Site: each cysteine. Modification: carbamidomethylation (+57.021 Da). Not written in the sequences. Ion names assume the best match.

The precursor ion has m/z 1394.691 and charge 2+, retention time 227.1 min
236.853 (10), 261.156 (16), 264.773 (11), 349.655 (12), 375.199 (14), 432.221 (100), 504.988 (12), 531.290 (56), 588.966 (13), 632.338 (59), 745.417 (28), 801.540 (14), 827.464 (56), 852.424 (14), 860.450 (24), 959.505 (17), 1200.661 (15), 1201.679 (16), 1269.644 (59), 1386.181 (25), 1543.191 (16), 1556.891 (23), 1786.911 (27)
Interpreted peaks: {"261.156": "y(2)", "375.199": "y(3)", "432.221": "y(4)", "531.290": "y(5)", "632.338": "y(6)", "745.417": "y(7)", "860.450": "y(8)", "1200.661": "y(11)", "1786.911": "y(16)", "1269.644": "y(22)++", "1386.181": "precursor-NH3++"}
Match: YSPYYNTIDDLKDQIVDLTVGNNK
Probability correct: 99%
PTMs: none
Theoretical neutral mass: 2787.3603 Da
Share of listed intensity explained: 66%
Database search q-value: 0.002
Protein: Keratin, type I cytoskeletal 9 (KRT9, P35527)
Position in protein: 201-224
Species: Homo sapiens
Specificity: one end was not made by the enzyme

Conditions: Material from Escherichia coli was analysed. Sample details: material: seawater plankton. Cleavage enzyme: trypsin. Acquisition instrument: Q Exactive.